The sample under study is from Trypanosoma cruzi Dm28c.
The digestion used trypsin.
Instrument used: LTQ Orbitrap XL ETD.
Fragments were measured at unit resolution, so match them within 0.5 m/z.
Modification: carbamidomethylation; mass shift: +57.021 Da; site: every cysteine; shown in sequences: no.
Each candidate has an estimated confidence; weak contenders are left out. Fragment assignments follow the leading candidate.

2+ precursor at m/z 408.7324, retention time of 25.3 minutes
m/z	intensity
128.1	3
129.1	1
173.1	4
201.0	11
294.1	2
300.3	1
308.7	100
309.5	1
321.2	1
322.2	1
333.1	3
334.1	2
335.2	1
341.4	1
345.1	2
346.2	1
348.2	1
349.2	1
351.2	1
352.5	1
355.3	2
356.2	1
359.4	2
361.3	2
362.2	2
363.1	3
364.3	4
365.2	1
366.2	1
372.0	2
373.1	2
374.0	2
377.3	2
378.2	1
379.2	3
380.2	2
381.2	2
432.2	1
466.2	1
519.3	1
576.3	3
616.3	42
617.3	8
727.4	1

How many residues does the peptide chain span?
Its length is 8 residues.

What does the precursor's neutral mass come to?
815.450 Da [(m/z − 1.00728) × 2].

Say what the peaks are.
y3+ +ASR = 333.1; y6+ +PSV = 616.3; y6++ = 308.7; b2+ +VT = 201.0; a2+ = 173.1; y6+ 13C = 617.3

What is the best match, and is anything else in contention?
VTPSVASR - 99%